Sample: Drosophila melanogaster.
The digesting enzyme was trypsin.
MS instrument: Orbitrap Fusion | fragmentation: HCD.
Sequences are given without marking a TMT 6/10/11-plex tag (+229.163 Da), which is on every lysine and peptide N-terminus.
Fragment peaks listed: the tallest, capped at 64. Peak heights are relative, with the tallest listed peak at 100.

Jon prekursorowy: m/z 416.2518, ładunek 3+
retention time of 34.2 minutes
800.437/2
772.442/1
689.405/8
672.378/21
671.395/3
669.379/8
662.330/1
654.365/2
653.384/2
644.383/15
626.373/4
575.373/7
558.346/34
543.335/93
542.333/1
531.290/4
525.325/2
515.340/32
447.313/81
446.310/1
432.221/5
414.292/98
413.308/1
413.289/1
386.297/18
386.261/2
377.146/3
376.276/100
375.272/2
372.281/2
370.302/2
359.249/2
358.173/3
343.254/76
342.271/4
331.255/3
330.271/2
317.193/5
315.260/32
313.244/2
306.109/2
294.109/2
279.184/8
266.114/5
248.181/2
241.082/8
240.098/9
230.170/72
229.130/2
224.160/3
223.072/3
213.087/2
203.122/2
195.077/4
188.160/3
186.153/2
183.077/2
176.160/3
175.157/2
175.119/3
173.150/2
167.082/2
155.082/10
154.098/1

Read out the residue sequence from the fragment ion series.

At charge 3+, a precursor m/z of 416.2518 gives a neutral mass of 1245.734 Da.

Beginning at water plus a proton (19.018), read the y ions from the C-terminus:
y1 376.276: +357.258 = K(+229.16)
y2 447.313: +71.037 = A
y3 575.373: +128.060 = Q
How far from the last y ion to MH+? 671.37 = unidentified residues

b ions, from the N-terminus, starting at a proton (1.007):
b1 343.254: +342.247 = L/I with the terminal +229.16
b2 414.292: +71.038 = A
b3 543.335: +129.043 = E
b4 672.378: +129.043 = E
b5 800.437: +128.059 = Q
Delta mass, final b ion to full peptide (MH+ minus water): 428.29 = a gap that fits A + K(+229.16) (order open)

The spectrum matches LAEEQAK, whose calculated mass is 1245.733 Da. Telling L from I takes more than these masses.

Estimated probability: 95%
What each peak is: 224.160 is y2++, 230.170 is intact tag, 315.260 is a1, 343.254 is b1, 359.249 is y1-NH3, 376.276 is y1, 386.297 is a2, 414.292 is b2, 447.313 is y2, 515.340 is a3, 525.325 is b3-H2O, 543.335 is b3, 558.346 is y3-NH3, 575.373 is y3, 644.383 is a4, 654.365 is b4-H2O, 672.378 is b4, 772.442 is a5, 800.437 is b5